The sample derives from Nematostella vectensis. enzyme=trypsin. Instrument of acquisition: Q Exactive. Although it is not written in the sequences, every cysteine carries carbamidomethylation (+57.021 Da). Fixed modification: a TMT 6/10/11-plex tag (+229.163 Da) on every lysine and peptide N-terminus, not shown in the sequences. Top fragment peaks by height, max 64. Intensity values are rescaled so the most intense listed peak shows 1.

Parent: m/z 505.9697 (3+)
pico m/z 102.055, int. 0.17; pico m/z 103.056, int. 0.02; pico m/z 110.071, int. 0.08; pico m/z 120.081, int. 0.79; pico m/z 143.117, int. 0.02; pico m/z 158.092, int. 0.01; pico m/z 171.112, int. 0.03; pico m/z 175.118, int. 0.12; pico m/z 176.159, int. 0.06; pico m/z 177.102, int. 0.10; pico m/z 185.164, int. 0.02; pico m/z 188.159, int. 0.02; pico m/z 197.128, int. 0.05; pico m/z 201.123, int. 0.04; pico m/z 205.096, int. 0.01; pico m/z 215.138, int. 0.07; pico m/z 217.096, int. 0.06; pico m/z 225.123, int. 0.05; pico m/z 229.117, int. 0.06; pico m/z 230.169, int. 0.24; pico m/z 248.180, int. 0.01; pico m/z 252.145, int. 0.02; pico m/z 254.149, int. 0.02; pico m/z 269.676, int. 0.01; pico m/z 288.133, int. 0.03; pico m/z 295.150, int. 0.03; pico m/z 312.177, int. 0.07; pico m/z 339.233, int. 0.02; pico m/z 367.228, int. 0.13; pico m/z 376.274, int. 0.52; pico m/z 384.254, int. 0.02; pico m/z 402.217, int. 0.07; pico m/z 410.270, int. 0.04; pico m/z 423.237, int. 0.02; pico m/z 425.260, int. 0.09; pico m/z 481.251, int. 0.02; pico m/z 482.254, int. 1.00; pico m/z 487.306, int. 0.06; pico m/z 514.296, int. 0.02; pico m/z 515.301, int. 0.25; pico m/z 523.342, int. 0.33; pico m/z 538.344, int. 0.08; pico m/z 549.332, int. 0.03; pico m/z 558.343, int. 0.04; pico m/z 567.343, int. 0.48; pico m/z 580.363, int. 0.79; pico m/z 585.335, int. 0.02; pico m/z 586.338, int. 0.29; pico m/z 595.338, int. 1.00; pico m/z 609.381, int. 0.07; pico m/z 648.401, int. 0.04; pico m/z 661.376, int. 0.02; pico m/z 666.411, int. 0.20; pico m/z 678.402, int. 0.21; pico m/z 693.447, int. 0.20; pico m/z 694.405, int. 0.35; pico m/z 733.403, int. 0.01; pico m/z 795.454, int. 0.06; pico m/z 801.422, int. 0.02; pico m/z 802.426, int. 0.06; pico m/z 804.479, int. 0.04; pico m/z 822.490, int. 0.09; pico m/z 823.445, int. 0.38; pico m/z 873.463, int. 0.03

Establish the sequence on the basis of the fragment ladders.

Neutral mass 1514.887 Da (precursor m/z 505.9697, 3+).

y ladder from the C-terminus, baseline water + proton = 19.018:
y1 376.274: +357.256 = K(+229.16)
y2 523.342: +147.068 = F
y3 580.363: +57.021 = G
y4 693.447: +113.084 = L/I
y5 822.490: +129.043 = E
MH+ minus the last y ion: 693.40 = a gap of unknown composition

b series | from N-terminus | start H+ (1.007):
b1 367.228: +366.221 = H with the terminal +229.16
b2 482.254: +115.026 = D
b3 595.338: +113.084 = L/I
b4 694.405: +99.067 = V
b5 823.445: +129.040 = E

The matched sequence, HDLVELGFK, has a theoretical mass of 1514.886 Da. The masses do not tell L from I, so that choice is not read from the ladders.

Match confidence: 0.99
Ions assigned:
102.055 Imm-E
110.071 Imm-H
120.081 Imm-F
143.117 internal-LG-28
171.112 internal-LG
177.102 internal-GF-28
201.123 internal-DL-28
205.096 internal-GF
229.117 internal-DL
230.169 whole tag
339.233 a1
367.228 b1
376.274 y1
482.254 b2
523.342 y2
567.343 a3
580.363 y3
595.338 b3
666.411 a4
693.447 y4
694.405 b4
795.454 a5
804.479 y5-18
822.490 y5
823.445 b5